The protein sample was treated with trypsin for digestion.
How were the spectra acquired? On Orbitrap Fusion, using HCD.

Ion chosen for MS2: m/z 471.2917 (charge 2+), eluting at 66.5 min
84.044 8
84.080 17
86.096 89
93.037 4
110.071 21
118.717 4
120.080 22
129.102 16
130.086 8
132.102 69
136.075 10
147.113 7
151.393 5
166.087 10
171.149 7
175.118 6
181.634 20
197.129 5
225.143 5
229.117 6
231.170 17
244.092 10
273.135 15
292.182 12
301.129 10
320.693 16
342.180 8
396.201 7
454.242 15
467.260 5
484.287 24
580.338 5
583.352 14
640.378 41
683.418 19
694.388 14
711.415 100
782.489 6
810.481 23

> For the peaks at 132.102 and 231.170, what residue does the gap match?
The two peaks differ by 99.068; this matches valine (V), residue mass 99.068.

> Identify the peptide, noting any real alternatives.
KGALNVGAVL (confidence 0.99)

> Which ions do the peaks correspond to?
84.08 [immonium K-NH3]; 86.10 [immonium L/I]; 132.10 [y1]; 231.17 [y2]; 292.18 [b6++]; 320.69 [b7++]; 342.18 [int(NVGA)]; 467.26 [b5-NH3]; 484.29 [b5]; 583.35 [b6]; 640.38 [b7]; 683.42 [a8]; 694.39 [b8-NH3]; 711.42 [b8]; 782.49 [a9]; 810.48 [b9]